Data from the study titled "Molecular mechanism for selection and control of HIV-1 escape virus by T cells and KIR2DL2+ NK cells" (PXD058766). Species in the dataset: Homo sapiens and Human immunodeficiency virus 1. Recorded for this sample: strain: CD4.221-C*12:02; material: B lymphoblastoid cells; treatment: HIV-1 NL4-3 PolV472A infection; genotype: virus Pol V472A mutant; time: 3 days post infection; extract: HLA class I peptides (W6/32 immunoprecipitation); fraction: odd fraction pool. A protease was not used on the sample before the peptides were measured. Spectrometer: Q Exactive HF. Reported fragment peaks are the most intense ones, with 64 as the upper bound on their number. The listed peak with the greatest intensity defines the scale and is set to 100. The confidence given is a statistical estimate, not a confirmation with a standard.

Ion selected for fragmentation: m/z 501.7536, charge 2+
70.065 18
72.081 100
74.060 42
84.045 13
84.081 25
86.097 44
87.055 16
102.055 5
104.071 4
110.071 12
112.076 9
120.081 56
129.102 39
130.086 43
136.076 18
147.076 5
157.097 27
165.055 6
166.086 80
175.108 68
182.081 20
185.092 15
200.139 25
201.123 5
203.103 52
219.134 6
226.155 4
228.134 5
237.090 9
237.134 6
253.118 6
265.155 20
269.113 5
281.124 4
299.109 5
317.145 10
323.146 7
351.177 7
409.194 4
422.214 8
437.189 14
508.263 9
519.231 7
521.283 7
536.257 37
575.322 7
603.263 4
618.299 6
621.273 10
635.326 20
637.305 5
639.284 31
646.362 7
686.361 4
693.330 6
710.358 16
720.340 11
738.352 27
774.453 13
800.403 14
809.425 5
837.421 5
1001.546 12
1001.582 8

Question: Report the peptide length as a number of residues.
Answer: Residues: 9.

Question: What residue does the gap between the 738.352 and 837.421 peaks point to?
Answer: gap=99.069; residue=valine (V); residue mass=99.068

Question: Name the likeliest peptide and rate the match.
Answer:
1. TTNANHVVF, probability 99%

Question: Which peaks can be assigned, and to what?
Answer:
72.08 → imm(V)
74.06 → a1
87.06 → imm(N)
110.07 → imm(H)
120.08 → imm(F)
166.09 → y1
175.11 → a2
185.09 → b2-H2O
203.10 → b2
237.13 → int HV
265.16 → y2
317.15 → b3
323.15 → int ANH
351.18 → int NHV
422.21 → int ANHV
437.19 → int NANH
621.27 → b6-H2O
639.28 → b6
686.36 → y6
710.36 → a7
720.34 → b7-H2O
738.35 → b7
800.40 → y7
809.43 → a8
837.42 → b8

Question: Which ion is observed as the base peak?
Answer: m/z 72.081 is labelled imm(V), which refers to the immonium ion of valine.

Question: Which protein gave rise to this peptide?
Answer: WD repeat and HMG-box DNA-binding protein 1 (WDHD1, O75717, Homo sapiens), residues 94 to 102.

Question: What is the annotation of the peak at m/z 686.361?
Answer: Ion y6 is the peak at m/z 686.361: the last 6 residues (ANHVVF), charge 1+.

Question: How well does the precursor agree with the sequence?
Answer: The theoretical value, m/z 501.7538, yields a relative error of -0.4 ppm.